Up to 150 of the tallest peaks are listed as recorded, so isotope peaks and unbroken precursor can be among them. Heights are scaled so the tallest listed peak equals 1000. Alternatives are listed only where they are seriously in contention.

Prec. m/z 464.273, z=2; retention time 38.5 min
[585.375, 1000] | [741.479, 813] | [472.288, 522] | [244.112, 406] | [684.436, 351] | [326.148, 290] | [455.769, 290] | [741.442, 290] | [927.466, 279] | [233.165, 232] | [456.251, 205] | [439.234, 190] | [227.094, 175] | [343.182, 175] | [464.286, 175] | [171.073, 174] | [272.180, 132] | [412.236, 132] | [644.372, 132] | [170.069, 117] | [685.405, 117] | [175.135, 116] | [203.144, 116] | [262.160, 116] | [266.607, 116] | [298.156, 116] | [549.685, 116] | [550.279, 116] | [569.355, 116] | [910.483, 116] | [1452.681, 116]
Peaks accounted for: 244.112 is b2 | 262.160 is y2 | 343.182 is b3 | 455.769 is parent-NH3++ | 456.251 is b4 | 464.286 is parent++ | 472.288 is y4 | 569.355 is b5 | 585.375 is y5 | 684.436 is y6 | 741.479 is y7
Assignment: WGVLIPSR (highly likely)
Calculated mass: 926.5338 Da
Matched intensity: 57%
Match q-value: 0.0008
Order taken from the database: S7-R8

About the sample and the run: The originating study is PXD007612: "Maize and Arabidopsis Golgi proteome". Organisms in this study: Arabidopsis thaliana and Zea mays. Digestion enzyme: trypsin. Data were collected on TripleTOF 5600.